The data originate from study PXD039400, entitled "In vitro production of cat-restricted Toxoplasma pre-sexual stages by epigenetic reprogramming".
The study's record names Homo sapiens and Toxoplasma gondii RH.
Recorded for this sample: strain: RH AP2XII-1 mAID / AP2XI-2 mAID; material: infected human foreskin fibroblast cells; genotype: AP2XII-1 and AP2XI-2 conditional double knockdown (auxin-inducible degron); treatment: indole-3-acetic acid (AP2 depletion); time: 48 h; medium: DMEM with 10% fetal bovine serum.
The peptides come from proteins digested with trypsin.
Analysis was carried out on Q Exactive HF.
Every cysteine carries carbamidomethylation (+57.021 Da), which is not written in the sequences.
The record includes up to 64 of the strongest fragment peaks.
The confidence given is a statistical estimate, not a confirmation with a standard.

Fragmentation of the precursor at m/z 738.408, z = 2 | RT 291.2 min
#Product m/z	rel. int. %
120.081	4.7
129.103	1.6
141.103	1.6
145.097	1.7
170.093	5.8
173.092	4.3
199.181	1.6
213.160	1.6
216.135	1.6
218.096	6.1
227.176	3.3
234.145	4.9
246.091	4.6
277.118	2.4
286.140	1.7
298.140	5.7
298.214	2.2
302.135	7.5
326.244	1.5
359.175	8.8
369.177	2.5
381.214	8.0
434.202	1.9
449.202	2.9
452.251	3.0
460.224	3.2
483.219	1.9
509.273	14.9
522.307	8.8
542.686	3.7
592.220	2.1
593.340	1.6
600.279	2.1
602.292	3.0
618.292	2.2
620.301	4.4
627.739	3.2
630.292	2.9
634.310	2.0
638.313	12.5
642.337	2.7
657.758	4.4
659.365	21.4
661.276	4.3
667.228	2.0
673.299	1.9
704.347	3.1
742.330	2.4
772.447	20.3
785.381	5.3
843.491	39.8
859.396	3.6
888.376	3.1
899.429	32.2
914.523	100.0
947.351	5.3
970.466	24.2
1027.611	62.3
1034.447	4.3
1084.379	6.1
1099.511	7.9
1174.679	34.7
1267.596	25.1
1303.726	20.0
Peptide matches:
#1 TAEFLAALHSIFR (0.99)
Mods: none; Elemental formula: C69H106N18O18; Matched intensity: 56%; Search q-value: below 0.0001; Protein: HEAT repeat-containing protein (BN1205_024070, B9PGR6); Protein's organism: Toxoplasma gondii
Ions assigned: 522.307 (y(4)), 659.365 (y(5) +H), 772.447 (y(6) +L), 843.491 (y(7) +A), 914.523 (y(8) +A), 1027.611 (y(9) +L), 1174.679 (y(10) +F), 1303.726 (y(11) +E), 173.092 (b(2) +TA), 302.135 (b(3) +E), 449.202 (b(4) +F), 642.337 (y(5)-NH3), 145.097 (a(2)), 277.118 (int(EF)), 120.081 (imm F)